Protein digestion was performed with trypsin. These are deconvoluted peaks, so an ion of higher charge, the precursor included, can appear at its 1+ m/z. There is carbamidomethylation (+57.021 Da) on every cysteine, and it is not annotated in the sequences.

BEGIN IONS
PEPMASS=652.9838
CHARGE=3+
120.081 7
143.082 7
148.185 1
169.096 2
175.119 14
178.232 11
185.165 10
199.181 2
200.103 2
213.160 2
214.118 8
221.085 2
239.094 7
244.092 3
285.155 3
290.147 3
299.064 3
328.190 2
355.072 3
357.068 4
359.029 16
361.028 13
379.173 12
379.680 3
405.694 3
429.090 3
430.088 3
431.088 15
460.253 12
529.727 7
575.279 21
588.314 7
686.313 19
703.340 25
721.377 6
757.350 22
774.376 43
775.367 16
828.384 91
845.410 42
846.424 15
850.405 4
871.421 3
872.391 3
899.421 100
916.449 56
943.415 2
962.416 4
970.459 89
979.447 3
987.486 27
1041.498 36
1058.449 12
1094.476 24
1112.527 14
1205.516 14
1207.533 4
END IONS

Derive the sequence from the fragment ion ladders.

The precursor is at m/z 652.9838, its charge is 3+, and its neutral mass is 1955.930 Da.

y series read C-terminus first; origin at water plus a proton (19.018):
y1 175.119: +156.101 = R
y2 290.147: +115.028 = D
y4 460.253: +170.106 = possibly A + V, or G + L/I
y5 575.279: +115.026 = D
y6 703.340: +128.061 = Q
y7 774.376: +71.036 = A
y8 845.410: +71.034 = A
y9 916.449: +71.039 = A
y10 987.486: +71.037 = A
Taking the last y ion from MH+ leaves 969.45 = residues left unassigned

Stepping through the b ions from the N-terminus, beginning from a proton (1.007):
b(n) 686.313: +685.306 = residues left unassigned
b(n) 757.350: +71.037 = A
b(n) 828.384: +71.034 = A
b(n) 899.421: +71.037 = A
b(n) 970.459: +71.038 = A
b(n) 1041.498: +71.039 = A
b(n) 1112.527: +71.029 = A

That gives [gap 685.306]AAAAAAAAQD[gap 170.106]DR; these steps do not settle the rest.

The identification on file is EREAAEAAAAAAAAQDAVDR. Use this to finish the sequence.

EREAAE accounts for the 685.306 gap (calc. 685.303).
AV accounts for the 170.106 gap (calc. 170.106).
The peptide's calculated mass is 1955.930 Da.

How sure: 99%
Assigned peaks: {"175.12": "y_1 +R", "290.15": "y_2 +D", "460.25": "y_4 +AV", "575.28": "y_5 +D", "703.34": "y_6 +Q", "774.38": "y_7 +A", "845.41": "y_8 +A", "916.45": "y_9 +A", "987.49": "y_10 +A", "686.31": "b_6", "757.35": "b_7 +A", "379.17": "b_7^2+", "828.38": "b_8 +A", "899.42": "b_9 +A", "970.46": "b_10 +A", "1041.50": "b_11 +A", "1112.53": "b_12 +A", "405.69": "b_8-H2O^2+", "871.42": "a_9", "143.08": "int. AA", "200.10": "int. AQ", "214.12": "int. AAA", "244.09": "int. QD", "285.16": "int. AAAA"}